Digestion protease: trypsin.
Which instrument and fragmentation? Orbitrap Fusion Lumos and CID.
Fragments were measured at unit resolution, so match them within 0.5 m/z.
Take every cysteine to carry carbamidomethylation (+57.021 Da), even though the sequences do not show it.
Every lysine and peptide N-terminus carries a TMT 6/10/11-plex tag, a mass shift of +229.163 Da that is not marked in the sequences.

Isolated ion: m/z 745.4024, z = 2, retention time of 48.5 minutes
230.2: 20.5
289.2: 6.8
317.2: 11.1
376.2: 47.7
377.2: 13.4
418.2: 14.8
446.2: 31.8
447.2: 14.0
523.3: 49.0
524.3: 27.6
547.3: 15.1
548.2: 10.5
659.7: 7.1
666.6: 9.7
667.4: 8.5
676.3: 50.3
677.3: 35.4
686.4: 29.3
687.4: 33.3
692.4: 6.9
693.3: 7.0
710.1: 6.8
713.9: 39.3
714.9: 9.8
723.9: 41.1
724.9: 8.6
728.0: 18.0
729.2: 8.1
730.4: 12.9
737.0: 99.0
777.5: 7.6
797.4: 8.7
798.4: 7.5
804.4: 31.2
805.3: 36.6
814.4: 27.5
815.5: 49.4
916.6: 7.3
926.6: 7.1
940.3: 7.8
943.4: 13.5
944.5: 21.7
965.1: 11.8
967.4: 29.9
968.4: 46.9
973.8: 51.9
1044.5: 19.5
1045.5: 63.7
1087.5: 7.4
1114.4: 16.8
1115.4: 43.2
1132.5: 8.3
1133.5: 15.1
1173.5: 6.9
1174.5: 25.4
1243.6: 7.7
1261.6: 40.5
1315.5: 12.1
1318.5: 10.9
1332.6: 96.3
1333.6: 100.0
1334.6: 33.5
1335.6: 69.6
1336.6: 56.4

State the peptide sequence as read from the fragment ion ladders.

Given a precursor m/z of 745.4024 and a charge of 2+, the neutral mass equals 1488.790 Da.

y ions in order from the C-terminus, measured from water plus a proton (19.018):
y1 376.2: +357.2 = K(+229.16)
y2 523.3: +147.1 = F
y3 686.4: +163.1 = Y
y4 814.4: +128.0 = Q
y5 943.4: +129.0 = E
y6 1044.5: +101.1 = T
y7 1173.5: +129.0 = E
Delta mass, final y ion to intact peptide (MH+): 316.3 = S with the terminal +229.16

In the b series, reading runs from the N-terminus and begins at a proton (1.007):
b1 317.2: +316.2 = S with the terminal +229.16
b2 446.2: +129.0 = E
b3 547.3: +101.1 = T
b4 676.3: +129.0 = E
b5 804.4: +128.1 = Q
b6 967.4: +163.0 = Y
b7 1114.4: +147.0 = F
From the last b ion up to MH+ less water: 357.4 = K(+229.16)

Spectrum assigned to SETEQYFK (calc. 1488.787 Da).

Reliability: very high
Peak assignments: 676.3 b4, 523.3 y2, 376.2 y1, 446.2 b2, 804.4 b5, 967.4 b6, 686.4 y3, 814.4 y4, 1044.5 y6, 1114.4 b7, 547.3 b3, 418.2 a2, 943.4 y5, 377.2 y1 13C, 317.2 b1, 797.4 y4-17, 926.6 y5-17, 1173.5 y7, 289.2 a1